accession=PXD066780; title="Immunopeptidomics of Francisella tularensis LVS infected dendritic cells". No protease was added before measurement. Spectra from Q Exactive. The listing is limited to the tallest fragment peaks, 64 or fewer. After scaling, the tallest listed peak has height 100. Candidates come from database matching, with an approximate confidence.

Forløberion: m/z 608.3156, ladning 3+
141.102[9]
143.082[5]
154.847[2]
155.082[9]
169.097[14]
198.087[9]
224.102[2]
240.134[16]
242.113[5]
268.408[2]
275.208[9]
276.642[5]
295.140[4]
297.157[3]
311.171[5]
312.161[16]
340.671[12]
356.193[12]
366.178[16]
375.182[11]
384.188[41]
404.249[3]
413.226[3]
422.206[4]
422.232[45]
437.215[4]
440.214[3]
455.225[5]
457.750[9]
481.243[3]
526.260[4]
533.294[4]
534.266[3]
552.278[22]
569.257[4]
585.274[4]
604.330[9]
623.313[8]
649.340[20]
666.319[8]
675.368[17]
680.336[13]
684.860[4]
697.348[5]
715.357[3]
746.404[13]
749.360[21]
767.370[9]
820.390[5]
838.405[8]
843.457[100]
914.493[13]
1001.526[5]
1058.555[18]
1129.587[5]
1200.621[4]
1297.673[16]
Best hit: AAPGSAAPAAGSAPAAAEEKK, probability 99%
Chemical formula: C77H127N23O28 | Precursor error: +1.6 ppm | Matched intensity: 74% | Bond coverage: 18 of 20 | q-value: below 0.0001 | Order taken from the database: none
Matched peaks:
mz,ion
843.457,y8+
422.232,y8++
384.188,b5+
649.340,y14++
1058.555,y11+
675.368,y6+
366.178,b5-H2O+
240.134,b3+
1297.673,y14+
169.097,int. AP
746.404,y7+
914.493,y9+
356.193,a5+
604.330,y5+
141.102,int. AP-CO
457.750,y9++
275.208,y2+
155.082,int. PG
623.313,b8+
242.113,int. PGS
455.225,b6+
1129.587,y12+
143.082,b2+
1001.526,y10+
311.171,int. AAPA
684.860,y15++
569.257,int. PAAAEE
1200.621,y13+
437.215,b6-H2O+
526.260,b7+
533.294,y4+
404.249,y3+
440.214,int. PAAAE
297.157,b4+
413.226,y8-H2O++
481.243,int. PGSAAP
224.102,int. PGS-H2O